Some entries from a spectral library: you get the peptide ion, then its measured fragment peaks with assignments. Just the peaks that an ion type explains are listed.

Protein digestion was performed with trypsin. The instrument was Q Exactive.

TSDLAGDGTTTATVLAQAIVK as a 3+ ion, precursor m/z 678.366
129.102	31	y1-H2O
130.086	17	y1-NH3
147.113	26	y1
155.082	9	int(TA-H2O)
157.133	13	int(LA-CO)
171.076	8	b2-H2O
173.092	7	int(TA)
173.128	20	int(TV-CO)
185.128	17	int(LA)
185.165	16	int(VL-CO)
189.087	12	b2
200.103	14	int(AQ)
201.123	26	int(TV)
213.160	9	int(VL)
229.118	12	int(DL)
242.150	10	int(LAG)
246.181	22	y2
271.140	21	int(AQA)
286.103	29	b3-H2O
304.114	58	b3
313.187	12	int(LAQ)
359.266	11	y3
384.225	26	int(LAQA)
389.203	12	a4
417.198	12	b4
430.303	17	y4
470.221	8	b5-H2O
488.236	19	b5
541.338	8	y5-NH3
558.362	21	y5
629.398	81	y6
742.483	100	y7
841.552	33	y8
1013.636	16	y10
1114.683	9	y11
1174.519	10	b13-H2O
Assignment confidence: firm, 99%